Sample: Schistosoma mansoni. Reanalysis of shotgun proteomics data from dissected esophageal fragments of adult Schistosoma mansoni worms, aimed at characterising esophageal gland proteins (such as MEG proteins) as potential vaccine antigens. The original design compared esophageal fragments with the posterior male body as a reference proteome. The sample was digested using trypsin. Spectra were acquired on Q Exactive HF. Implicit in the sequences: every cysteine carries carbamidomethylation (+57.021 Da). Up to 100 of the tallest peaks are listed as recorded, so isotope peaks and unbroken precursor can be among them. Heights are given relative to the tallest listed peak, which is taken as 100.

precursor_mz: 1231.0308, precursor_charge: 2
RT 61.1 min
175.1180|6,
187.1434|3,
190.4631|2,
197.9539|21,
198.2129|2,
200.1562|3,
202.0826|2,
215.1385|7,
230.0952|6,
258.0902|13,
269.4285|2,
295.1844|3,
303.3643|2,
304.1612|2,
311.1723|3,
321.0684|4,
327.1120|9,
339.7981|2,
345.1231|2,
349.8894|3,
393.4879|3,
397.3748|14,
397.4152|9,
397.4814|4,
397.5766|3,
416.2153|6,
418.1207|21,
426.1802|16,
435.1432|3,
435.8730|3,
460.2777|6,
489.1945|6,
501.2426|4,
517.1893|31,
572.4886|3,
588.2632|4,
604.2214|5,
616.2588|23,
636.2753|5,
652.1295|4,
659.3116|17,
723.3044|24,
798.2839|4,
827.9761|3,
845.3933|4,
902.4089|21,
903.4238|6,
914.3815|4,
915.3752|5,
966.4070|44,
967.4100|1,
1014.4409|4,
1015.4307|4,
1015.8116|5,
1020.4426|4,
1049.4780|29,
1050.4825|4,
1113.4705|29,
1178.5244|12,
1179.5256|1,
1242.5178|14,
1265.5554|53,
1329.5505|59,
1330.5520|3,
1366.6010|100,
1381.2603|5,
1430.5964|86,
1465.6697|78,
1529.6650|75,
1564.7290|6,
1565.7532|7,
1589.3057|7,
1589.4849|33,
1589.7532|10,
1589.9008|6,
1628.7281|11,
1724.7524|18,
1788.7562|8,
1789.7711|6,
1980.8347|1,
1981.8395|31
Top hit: LTNSPCCVVTSEFGWSANM(ox)ER
Match confidence: 99%
Mods: oxidation on M19
Share of listed intensity explained: 77%
Cleavages seen: 14 of 20
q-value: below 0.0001
Precursor neutral mass: 2460.047 Da
Stretches of unproven order: L1-T2, N3-S4, P5-C6, G14-W15, A17-M19
Interpreted peaks: y(12)-CH4SO (1366.6010), y(12) (1430.5964), y(13)-CH4SO (1465.6697), y(13) (1529.6650), y(11) (1329.5505), y(11)-CH4SO (1265.5554), y(8) (966.4070), y(17)-CH4SO (1981.8395), internal-PCCV (517.1893), y(9)-CH4SO (1049.4780), y(9) (1113.4705), y(6) (723.3044), internal-PCCVV (616.2588), y(8)-CH4SO (902.4089), internal-PCC (418.1207), y(6)-CH4SO (659.3116), y(10) (1242.5178), y(10)-CH4SO (1178.5244), y(14) (1628.7281), internal-SPC-H2O (327.1120), y(15) (1788.7562), b(2) (215.1385), y(14)-CH4SO (1564.7290), y(15) M+1 (1789.7711), y(1) (175.1180), b(4) (416.2153), y(5) (636.2753), b(8)-NH3 (915.3752), y(4)-CH4SO (501.2426), b(9)-NH3 (1014.4409), y(7)-CH4SO (845.3933), y(9)-CH4SO M+1 (1050.4825), b(8)-H2O (914.3815), y(11) M+1 (1330.5520), a(2) (187.1434), b(3)-H2O (311.1723), internal-SPC (345.1231), y(2) (304.1612), y(10)-CH4SO M+1 (1179.5256), y(8) M+1 (967.4100)